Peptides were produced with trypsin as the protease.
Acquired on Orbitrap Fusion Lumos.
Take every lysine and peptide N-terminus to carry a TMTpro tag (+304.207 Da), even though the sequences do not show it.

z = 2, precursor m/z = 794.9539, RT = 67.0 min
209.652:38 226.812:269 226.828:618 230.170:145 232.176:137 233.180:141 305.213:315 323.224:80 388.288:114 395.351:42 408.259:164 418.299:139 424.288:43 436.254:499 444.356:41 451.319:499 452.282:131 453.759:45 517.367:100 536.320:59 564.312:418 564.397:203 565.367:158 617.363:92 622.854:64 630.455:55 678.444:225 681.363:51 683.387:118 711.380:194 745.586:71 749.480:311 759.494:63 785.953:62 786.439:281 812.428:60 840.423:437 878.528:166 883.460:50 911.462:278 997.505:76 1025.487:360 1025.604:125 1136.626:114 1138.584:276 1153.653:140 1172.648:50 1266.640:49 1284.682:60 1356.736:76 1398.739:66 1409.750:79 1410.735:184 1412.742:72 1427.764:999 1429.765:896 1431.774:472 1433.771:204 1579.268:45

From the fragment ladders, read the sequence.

With m/z 794.9539 and charge 2+, the precursor has a neutral mass of 1587.893 Da.

y series from the C-terminal end, starting value H2O + H+ (19.018):
y1 451.319: +432.301 = K(+304.21)
y2 564.397: +113.078 = L/I
y3 678.444: +114.047 = N
y4 749.480: +71.036 = A
y5 878.528: +129.048 = E
y6 1025.604: +147.076 = F
y7 1153.653: +128.049 = Q
From the final y ion to the full peptide (MH+): 435.25 = M with the terminal +304.21

Series: b; read from: N-terminus; start: a proton (1.007):
b1 436.254: +435.247 = M with the terminal +304.21
b2 564.312: +128.058 = Q
b3 711.380: +147.068 = F
b4 840.423: +129.043 = E
b5 911.462: +71.039 = A
b7 1138.584: +227.122 = tentatively A + R, or L/I + N, or Q + V, order unknown
Remaining mass between the last b ion and MH+ - H2O: 432.31 = K(+304.21)

The matched peptide is MQFEANLK, calculated mass 1587.894 Da. Note that the steps do not separate L from I.

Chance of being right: 99%
Fragment matches: {"y1": 451.319, "y2": 564.397, "y3": 678.444, "y4": 749.480, "y5": 878.528, "y6": 1025.604, "y7": 1153.653, "b1": 436.254, "b2": 564.312, "b3": 711.380, "b4": 840.423, "b5": 911.462, "b7": 1138.584, "y7-NH3": 1136.626, "a1": 408.259, "a2": 536.320, "a3": 683.387, "a4": 812.428, "a5": 883.460, "precursor-H2O 2+": 785.953, "precursor-NH3 2+": 786.439, "whole tag": 305.213}